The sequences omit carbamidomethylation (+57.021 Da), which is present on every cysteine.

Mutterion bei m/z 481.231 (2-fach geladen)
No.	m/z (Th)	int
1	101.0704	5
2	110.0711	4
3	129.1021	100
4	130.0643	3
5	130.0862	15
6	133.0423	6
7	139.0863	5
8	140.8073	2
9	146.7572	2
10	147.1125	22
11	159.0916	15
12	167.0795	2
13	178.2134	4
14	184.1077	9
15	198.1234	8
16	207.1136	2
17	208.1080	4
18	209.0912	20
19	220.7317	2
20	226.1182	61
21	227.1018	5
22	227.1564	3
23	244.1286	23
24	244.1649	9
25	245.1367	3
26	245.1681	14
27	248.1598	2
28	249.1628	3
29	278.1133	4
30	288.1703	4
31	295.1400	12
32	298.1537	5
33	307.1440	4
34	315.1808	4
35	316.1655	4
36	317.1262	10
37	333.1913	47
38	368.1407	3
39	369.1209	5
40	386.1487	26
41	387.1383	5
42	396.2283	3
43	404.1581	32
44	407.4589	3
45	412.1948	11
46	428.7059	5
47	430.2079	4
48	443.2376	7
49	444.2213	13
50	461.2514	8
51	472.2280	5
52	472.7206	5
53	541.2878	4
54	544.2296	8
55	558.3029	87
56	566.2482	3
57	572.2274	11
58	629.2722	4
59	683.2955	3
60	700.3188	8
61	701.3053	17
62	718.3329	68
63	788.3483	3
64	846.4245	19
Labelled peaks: y1 at 147.1125, y2 at 333.1913, y3 at 461.2514, y4 at 558.3029, y5 at 718.3329, y6 at 846.4245, b2 at 244.1286, b3 at 404.1581, b5 at 629.2722, y1-H2O at 129.1021, y1-NH3 at 130.0862, y2-H2O at 315.1808, y2-NH3 at 316.1655, y3-H2O at 443.2376, y3-NH3 at 444.2213, y5-NH3 at 701.3053, b2-H2O at 226.1182, b2-NH3 at 227.1018, b3-H2O at 386.1487, p-H2O++ at 472.2280, p-NH3++ at 472.7206, int(PQW) at 412.1948, int(CPQW) at 572.2274, immonium Q at 101.0704, immonium C(cam) at 133.0423, immonium W at 159.0916
ID: DKCPQWK, 0.99
Modifications: only the fixed ones
Monoisotopic mass: 960.4487 Da
Matched intensity: 76%
Cleavages seen: 6 of 6
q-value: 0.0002

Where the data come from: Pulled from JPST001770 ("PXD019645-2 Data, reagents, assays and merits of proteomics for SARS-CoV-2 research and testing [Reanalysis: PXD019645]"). Proteins were digested with trypsin. Instrument: Orbitrap Fusion Lumos.